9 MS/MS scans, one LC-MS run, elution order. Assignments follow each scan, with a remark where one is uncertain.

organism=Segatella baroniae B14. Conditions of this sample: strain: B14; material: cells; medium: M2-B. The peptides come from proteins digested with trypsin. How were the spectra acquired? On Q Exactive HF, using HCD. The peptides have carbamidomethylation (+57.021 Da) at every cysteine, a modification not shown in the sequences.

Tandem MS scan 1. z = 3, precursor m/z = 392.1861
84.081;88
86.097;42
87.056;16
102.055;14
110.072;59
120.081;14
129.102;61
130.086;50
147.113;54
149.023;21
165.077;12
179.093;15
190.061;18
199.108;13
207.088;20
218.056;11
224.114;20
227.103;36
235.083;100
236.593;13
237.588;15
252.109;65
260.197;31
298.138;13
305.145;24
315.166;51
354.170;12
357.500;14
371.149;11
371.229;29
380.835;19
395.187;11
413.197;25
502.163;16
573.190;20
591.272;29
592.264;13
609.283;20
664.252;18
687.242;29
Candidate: NHPEANVEIK and an aluminium ion in place of three protons (+23.958 Da), position not fixed by the fragments (prob. 0.90)
Fragment annotation: {"147.113": "y1", "260.197": "y2", "354.170": "y9 3+", "252.109": "b2", "502.163": "b4", "687.242": "b6", "129.102": "y1-H2O", "130.086": "y1-NH3", "371.229": "y3-H2O", "235.083": "b2-NH3", "87.056": "a1", "224.114": "a2", "664.252": "internal PE(al)ANVE", "84.081": "K-NH3 immonium", "86.097": "L/I immonium", "102.055": "E immonium", "110.072": "H immonium"}

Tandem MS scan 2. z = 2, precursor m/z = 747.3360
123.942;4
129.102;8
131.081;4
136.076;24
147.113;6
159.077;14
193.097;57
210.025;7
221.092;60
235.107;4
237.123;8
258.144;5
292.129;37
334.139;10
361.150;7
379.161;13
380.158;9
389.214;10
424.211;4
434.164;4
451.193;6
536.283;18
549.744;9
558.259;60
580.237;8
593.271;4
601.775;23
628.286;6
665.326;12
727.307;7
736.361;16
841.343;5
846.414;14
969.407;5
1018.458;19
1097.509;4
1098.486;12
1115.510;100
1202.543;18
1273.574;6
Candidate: GYASPE(-h2o)GNAEFNQK (prob. 0.85)
Precursor mass error: -0.6 ppm
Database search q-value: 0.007
Fragment annotation: {"147.113": "y1", "389.214": "y3", "536.283": "y4", "665.326": "y5", "736.361": "y6", "1018.458": "y9", "1115.510": "y10", "558.259": "y10 2+", "1202.543": "y11", "601.775": "y11 2+", "1273.574": "y12", "221.092": "b2", "292.129": "b3", "379.161": "b4", "129.102": "y1-H2O", "258.144": "y2-NH3", "1097.509": "y10-H2O", "1098.486": "y10-NH3", "549.744": "y10-NH3 2+", "628.286": "y12-H2O 2+", "361.150": "b4-H2O", "193.097": "a2", "131.081": "internal AS-CO", "159.077": "internal AS", "235.107": "internal YA", "380.158": "internal PE(-h2o)GN", "451.193": "internal PE(-h2o)GNA", "580.237": "internal PE(-h2o)GNAE", "136.076": "Y immonium"}

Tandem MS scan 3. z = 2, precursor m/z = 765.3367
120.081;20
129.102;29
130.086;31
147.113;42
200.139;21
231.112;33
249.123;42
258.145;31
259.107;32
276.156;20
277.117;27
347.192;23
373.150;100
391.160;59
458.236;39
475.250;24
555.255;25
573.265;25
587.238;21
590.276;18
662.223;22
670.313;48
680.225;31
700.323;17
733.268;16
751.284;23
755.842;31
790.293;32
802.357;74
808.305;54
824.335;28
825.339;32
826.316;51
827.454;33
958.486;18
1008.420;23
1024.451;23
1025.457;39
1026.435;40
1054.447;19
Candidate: EFNISIPDDQAEK + an aluminium ion in place of three protons (+23.958 Da) (site open) (prob. 0.90)
Fragment annotation: {"147.113": "y1", "276.156": "y2", "347.192": "y3", "475.250": "y4", "590.276": "y5", "826.316": "y7", "1026.435": "y9", "277.117": "b2", "391.160": "b3", "129.102": "y1-H2O", "130.086": "y1-NH3", "258.145": "y2-H2O", "808.305": "y7-H2O", "1008.420": "y9-H2O", "259.107": "b2-H2O", "373.150": "b3-H2O", "573.265": "b5-H2O", "249.123": "a2", "120.081": "F immonium"}

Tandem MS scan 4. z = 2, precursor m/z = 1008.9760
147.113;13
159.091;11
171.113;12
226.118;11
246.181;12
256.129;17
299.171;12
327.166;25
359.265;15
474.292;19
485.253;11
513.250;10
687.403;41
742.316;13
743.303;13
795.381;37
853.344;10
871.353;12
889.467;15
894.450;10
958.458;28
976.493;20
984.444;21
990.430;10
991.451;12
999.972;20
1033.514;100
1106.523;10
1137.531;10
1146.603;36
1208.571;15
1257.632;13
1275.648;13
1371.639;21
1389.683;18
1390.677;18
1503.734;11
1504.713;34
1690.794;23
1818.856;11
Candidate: TPGAWNDQ(deam)IGSSDGGVDLVK (prob. 0.50) / TPGAWN(deam)DQIGSSDGGVDLVK (prob. 0.45)
The peaks do not settle the modification site.
Fragment annotation (first sequence): {"147.113": "y1", "246.181": "y2", "359.265": "y3", "474.292": "y4", "687.403": "y7", "889.467": "y9", "976.493": "y10", "1033.514": "y11", "1146.603": "y12", "1275.648": "y13", "1390.677": "y14", "1504.713": "y15", "1690.794": "y16", "1818.856": "y18", "958.458": "y19 2+", "256.129": "b3", "327.166": "b4", "513.250": "b5", "742.316": "b7", "871.353": "b8", "984.444": "b9", "1257.632": "y13-H2O", "853.344": "b8-H2O", "171.113": "a2", "299.171": "a4", "485.253": "a5", "999.972": "p-H2O 2+", "226.118": "internal PGA", "159.091": "W immonium"}

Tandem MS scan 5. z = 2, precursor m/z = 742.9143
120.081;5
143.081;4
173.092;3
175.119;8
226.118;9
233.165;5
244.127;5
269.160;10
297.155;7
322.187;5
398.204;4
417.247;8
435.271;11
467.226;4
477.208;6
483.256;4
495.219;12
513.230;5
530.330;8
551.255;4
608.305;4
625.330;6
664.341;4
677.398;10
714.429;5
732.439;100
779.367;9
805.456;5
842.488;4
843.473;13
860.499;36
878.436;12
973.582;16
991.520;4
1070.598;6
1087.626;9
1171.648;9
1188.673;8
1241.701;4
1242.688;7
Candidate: AAT(-h2o)ATNLQPTVLFR (prob. 0.55)
Fragment annotation: {"175.119": "y1", "322.187": "y2", "435.271": "y3", "732.439": "y6", "860.499": "y7", "973.582": "y8", "1087.626": "y9", "1188.673": "y10", "143.081": "b2", "226.118": "b3", "297.155": "b4", "398.204": "b5", "625.330": "b7", "714.429": "y6-H2O", "842.488": "y7-H2O", "843.473": "y7-NH3", "1070.598": "y9-NH3", "1171.648": "y10-NH3", "1241.701": "y11-H2O", "1242.688": "y11-NH3", "495.219": "b6-NH3", "608.305": "b7-NH3", "269.160": "a4", "173.092": "internal AT", "120.081": "F immonium"}

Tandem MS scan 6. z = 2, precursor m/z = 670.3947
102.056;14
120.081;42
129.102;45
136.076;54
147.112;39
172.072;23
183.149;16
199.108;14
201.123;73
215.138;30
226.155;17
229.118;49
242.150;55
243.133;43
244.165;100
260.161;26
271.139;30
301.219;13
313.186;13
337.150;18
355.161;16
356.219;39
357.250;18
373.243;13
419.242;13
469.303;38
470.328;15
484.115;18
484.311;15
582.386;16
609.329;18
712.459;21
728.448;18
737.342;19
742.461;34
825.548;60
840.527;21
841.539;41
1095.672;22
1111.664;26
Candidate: unidentified

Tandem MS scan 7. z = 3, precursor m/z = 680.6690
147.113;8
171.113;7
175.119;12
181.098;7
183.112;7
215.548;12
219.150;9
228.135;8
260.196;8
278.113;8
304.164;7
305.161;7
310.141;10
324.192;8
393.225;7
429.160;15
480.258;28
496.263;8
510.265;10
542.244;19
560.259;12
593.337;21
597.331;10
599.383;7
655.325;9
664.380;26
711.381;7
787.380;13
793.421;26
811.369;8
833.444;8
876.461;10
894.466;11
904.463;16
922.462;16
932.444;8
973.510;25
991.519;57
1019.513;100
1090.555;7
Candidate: ETTDLLNYAPT(fo)EALSAFR (prob. 0.70)
Fragment annotation: {"175.119": "y1", "393.225": "y3", "480.258": "y4", "593.337": "y5", "664.380": "y6", "793.421": "y7", "922.462": "y8", "1019.513": "y9", "510.265": "y9 2+", "1090.555": "y10", "560.259": "b5", "787.380": "b7", "305.161": "y2-NH3", "904.463": "y8-H2O", "429.160": "b4-H2O", "542.244": "b5-H2O", "655.325": "b6-H2O", "932.444": "b8-H2O", "228.135": "internal LN", "278.113": "internal NY"}

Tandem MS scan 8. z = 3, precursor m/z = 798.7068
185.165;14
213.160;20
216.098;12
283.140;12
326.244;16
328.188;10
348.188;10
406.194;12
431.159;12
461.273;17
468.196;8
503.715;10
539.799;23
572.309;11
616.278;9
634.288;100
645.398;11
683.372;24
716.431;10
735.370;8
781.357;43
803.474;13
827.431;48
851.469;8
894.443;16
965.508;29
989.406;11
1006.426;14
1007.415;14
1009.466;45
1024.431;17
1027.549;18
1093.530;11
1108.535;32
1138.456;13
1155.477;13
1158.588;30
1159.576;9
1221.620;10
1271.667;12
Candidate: NTTGSGYNASAM(ox)LVDLFPMSDGK isolated at M+2 (prob. 0.90)
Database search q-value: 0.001
Fragment annotation: {"406.194": "y4", "634.288": "y6", "781.357": "y7", "894.443": "y8", "1009.466": "y9", "1108.535": "y10", "1221.620": "y11", "216.098": "b2", "1024.431": "b11", "616.278": "y6-H2O", "1006.426": "b11-H2O", "1007.415": "b11-NH3", "185.165": "internal LV-CO", "213.160": "internal LV", "328.188": "internal LVD", "431.159": "internal PMSD"}

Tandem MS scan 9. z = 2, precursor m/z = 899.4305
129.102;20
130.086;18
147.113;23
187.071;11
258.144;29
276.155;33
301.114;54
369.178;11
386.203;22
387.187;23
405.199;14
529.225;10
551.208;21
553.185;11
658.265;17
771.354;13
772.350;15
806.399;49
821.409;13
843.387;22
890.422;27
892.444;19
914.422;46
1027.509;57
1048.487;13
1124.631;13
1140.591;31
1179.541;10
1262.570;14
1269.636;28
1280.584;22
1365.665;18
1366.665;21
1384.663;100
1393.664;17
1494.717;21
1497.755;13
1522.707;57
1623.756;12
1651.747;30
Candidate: unknown